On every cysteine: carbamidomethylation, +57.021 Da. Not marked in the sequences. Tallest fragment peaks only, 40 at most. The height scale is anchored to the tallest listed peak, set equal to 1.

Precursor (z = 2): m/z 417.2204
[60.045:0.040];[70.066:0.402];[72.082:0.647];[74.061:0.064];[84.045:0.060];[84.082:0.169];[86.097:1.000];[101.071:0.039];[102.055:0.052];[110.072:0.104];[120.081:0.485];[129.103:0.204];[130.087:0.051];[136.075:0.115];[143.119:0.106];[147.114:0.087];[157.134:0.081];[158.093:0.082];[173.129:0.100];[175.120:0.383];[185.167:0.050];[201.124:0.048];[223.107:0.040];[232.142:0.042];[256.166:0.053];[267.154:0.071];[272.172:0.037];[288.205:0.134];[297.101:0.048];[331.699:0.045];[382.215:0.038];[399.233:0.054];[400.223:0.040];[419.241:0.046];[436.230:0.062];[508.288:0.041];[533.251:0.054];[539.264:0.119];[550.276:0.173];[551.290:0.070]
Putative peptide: [+27.9949]-VGVNGFGR
Conf.: high, 90%
Mods: formylation on the N-terminus; Formula: C36H56N12O11; Intensity explained: 36%; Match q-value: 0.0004; From protein: Glyceraldehyde-3-phosphate dehydrogenase (GAPDH, P04406); Residues: 6-13; Precursor neutral mass: 832.426 Da; Residues whose order the peaks leave open: V1-V3, G5-F6
Fragment assignments:
[60.045:0.040] = unknown;[70.066:0.402] = unknown;[72.082:0.647] = V immonium;[74.061:0.064] = unknown;[84.045:0.060] = unknown;[84.082:0.169] = unknown;[86.097:1.000] = unknown;[101.071:0.039] = unknown;[102.055:0.052] = unknown;[110.072:0.104] = unknown;[120.081:0.485] = F immonium;[129.103:0.204] = unknown;[130.087:0.051] = unknown;[136.075:0.115] = unknown;[143.119:0.106] = unknown;[147.114:0.087] = unknown;[157.134:0.081] = unknown;[158.093:0.082] = y1-NH3+;[173.129:0.100] = unknown;[175.120:0.383] = y1+;[185.167:0.050] = unknown;[201.124:0.048] = unknown;[223.107:0.040] = unknown;[232.142:0.042] = y2+;[256.166:0.053] = a3+;[267.154:0.071] = unknown;[272.172:0.037] = unknown;[288.205:0.134] = unknown;[297.101:0.048] = unknown;[331.699:0.045] = unknown;[382.215:0.038] = unknown;[399.233:0.054] = unknown;[400.223:0.040] = unknown;[419.241:0.046] = unknown;[436.230:0.062] = y4+;[508.288:0.041] = unknown;[533.251:0.054] = y5-NH3+;[539.264:0.119] = unknown;[550.276:0.173] = y5+;[551.290:0.070] = unknown

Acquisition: The sample was sourced from Homo sapiens. Sample details: material: kidney biopsy, formalin-fixed paraffin-embedded; clinical group: focal segmental glomerulosclerosis (children). Digestion: trypsin. Spectra were recorded on Q Exactive HF using HCD fragmentation.